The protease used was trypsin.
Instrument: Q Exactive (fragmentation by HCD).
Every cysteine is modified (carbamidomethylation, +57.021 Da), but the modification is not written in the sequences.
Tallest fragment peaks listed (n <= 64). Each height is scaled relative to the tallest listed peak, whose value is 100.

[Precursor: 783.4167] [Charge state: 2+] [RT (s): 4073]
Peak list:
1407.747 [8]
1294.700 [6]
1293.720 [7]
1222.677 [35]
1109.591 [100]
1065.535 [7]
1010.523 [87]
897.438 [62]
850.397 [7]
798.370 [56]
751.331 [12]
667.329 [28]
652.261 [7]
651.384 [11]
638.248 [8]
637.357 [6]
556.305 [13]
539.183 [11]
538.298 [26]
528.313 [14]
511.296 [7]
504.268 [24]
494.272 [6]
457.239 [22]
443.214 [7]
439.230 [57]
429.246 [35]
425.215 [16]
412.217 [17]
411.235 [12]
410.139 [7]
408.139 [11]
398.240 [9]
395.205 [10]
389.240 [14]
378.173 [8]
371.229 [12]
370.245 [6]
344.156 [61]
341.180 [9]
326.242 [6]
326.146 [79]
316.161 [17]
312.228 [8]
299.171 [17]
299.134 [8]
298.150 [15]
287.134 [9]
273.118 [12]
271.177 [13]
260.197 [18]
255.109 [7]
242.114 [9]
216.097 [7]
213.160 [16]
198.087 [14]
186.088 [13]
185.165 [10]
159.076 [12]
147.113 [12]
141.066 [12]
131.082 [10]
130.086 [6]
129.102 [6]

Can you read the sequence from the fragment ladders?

Charge 2+ and m/z 783.4167 put the neutral mass of the precursor at 1564.819 Da.

The y series is read from the C-terminus and starts from water plus a proton (19.018):
y1 147.113: +128.095 = K
y2 260.197: +113.084 = L/I
y3 389.240: +129.043 = E
y4 504.268: +115.028 = D
y5 667.329: +163.061 = Y
y6 798.370: +131.041 = M
y7 897.438: +99.068 = V
y8 1010.523: +113.085 = L/I
y9 1109.591: +99.068 = V
y10 1222.677: +113.086 = L/I
y11 1293.720: +71.043 = A
y 1407.747: +114.027 = perhaps N, or G + G
Delta (MH+ - last y): 158.08 = tentatively A + S, or G + T, order unknown

From a start of one proton (1.007), the b ions read from the N-terminal end:
b2 159.076: +158.069 = tentatively A + S, or G + T, order unknown
b3 216.097: +57.021 = G
b4 273.118: +57.021 = G
b5 344.156: +71.038 = A
b6 457.239: +113.083 = L/I
b7 556.305: +99.066 = V

Together the steps give [158.069 Da]GGALVLVMYDELK, with each open stretch written as its mass. Any L could be I.

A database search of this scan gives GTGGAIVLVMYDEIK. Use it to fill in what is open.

GT accounts for the 158.069 gap (calc. 158.069).
Calculated mass 1564.817 Da; observed 1564.819 Da.

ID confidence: 99%
Peak labels: 129.102 -> y1-H2O; 130.086 -> y1-NH3; 131.082 -> a2; 141.066 -> b2-H2O; 147.113 -> y1; 159.076 -> b2; 185.165 -> internal IV-CO; 186.088 -> internal GGA; 198.087 -> b3-H2O; 213.160 -> internal IV; 216.097 -> b3; 255.109 -> b4-H2O; 260.197 -> y2; 273.118 -> b4; 287.134 -> internal TGGA; 299.171 -> internal GGAI; 312.228 -> internal VLV; 316.161 -> a5; 326.146 -> b5-H2O; 326.242 -> internal IVL; 344.156 -> b5; 371.229 -> y3-H2O; 389.240 -> y3; 408.139 -> internal YDE; 410.139 -> internal MYD; 429.246 -> a6; 439.230 -> b6-H2O; 457.239 -> b6; 504.268 -> y4; 528.313 -> a7; 538.298 -> b7-H2O; 539.183 -> internal MYDE; 556.305 -> b7; 651.384 -> b8-H2O; 667.329 -> y5; 798.370 -> y6; 897.438 -> y7; 1010.523 -> y8; 1109.591 -> y9; 1222.677 -> y10; 1293.720 -> y11; 1407.747 -> y13